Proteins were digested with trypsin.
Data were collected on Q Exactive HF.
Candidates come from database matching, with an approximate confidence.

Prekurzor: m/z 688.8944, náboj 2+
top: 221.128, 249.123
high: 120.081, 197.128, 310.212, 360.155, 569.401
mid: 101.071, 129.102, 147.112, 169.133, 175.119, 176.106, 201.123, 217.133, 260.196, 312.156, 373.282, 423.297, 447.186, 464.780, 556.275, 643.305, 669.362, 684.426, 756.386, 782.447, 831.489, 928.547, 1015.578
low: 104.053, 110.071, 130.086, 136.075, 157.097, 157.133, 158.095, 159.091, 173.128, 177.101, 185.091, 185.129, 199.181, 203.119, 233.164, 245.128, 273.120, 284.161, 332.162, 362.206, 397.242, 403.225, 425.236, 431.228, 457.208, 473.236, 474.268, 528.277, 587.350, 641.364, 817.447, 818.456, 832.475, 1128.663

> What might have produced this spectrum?
TFISPFDPVILK
Confidence: very high

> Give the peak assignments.
221.13: a(2); 249.12: b(2); 569.40: y(5); 120.08: immonium F; 360.16: int PFD; 310.21: int PVI; 197.13: int PV; 928.55: y(8); 129.10: y(1)-H2O; 201.12: int IS; 447.19: int SPFD; 260.20: y(2); 556.28: int PFDPV; 1015.58: y(9); 373.28: y(3); 147.11: y(1); 423.30: int PVIL; 669.36: int PFDPVI; 169.13: int PV-CO; 464.78: y(8)++; 312.16: int DPV; 684.43: y(6); 217.13: int PF-CO; 831.49: y(7); 245.13: int PF; 173.13: int IS-CO; 362.21: b(3); 130.09: y(1)-NH3; 1128.66: y(10); 425.24: int DPVI; 457.21: int PFDP; 157.10: int SP-CO; 185.09: int SP; 528.28: b(5)-H2O; 332.16: int SPF; 431.23: b(4)-H2O